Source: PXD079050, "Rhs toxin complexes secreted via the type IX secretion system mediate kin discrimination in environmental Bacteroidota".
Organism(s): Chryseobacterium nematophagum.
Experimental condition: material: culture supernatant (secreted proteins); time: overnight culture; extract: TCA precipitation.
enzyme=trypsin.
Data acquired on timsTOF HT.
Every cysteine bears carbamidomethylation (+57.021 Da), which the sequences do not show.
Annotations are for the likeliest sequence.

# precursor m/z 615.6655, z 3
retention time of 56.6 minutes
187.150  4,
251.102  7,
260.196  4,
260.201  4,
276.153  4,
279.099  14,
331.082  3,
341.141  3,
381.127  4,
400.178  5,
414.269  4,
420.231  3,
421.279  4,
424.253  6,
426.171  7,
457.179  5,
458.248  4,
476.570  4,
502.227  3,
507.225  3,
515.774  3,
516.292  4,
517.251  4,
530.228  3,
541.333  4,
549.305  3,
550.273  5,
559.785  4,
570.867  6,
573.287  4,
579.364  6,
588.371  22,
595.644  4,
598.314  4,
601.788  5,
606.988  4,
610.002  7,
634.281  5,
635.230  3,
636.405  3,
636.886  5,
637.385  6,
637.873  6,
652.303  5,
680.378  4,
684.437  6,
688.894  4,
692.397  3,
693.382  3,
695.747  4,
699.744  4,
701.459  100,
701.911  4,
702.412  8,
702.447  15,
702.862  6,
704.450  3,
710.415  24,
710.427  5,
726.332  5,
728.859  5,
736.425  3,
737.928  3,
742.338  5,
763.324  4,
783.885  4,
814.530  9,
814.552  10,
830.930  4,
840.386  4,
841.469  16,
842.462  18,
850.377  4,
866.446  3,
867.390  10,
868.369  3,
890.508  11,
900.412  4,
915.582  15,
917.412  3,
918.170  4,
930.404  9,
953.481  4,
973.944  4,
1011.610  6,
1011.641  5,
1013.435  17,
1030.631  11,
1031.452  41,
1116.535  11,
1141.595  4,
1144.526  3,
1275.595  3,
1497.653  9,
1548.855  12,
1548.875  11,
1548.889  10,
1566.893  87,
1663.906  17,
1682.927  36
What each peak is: {"a2": 251.102, "y2": 260.196, "b2": 279.099, "b3": 426.171, "b8-H2O 2+": 507.225, "y10 2+": 579.364, "y5": 588.371, "y11 2+": 636.886, "y11 2+ 13C": 637.385, "y6-NH3": 684.437, "y6": 701.459, "y12-NH3 2+": 701.911, "y12 2+": 710.415, "y7": 814.530, "y14 2+": 841.469, "y8": 915.582, "b7": 930.404, "y9-H2O": 1011.610, "b8-H2O": 1013.435, "b8": 1031.452, "a9": 1116.535, "b9": 1144.526, "y13-H2O": 1548.875, "y13": 1566.893, "y14-H2O": 1663.906}
Peptide call: YDFFDKNTILNTIIK
Conf.: secure
PTMs: none
Chemical formula: C87H133N19O25
Calculated mass: 1843.9720 Da
Precursor error: +1.4 ppm
Bonds covered: 10 of 14
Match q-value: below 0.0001
Neutral mass: 1843.975 Da
Residues whose order the peaks leave open: K6-N7, N11-I13, I14-K15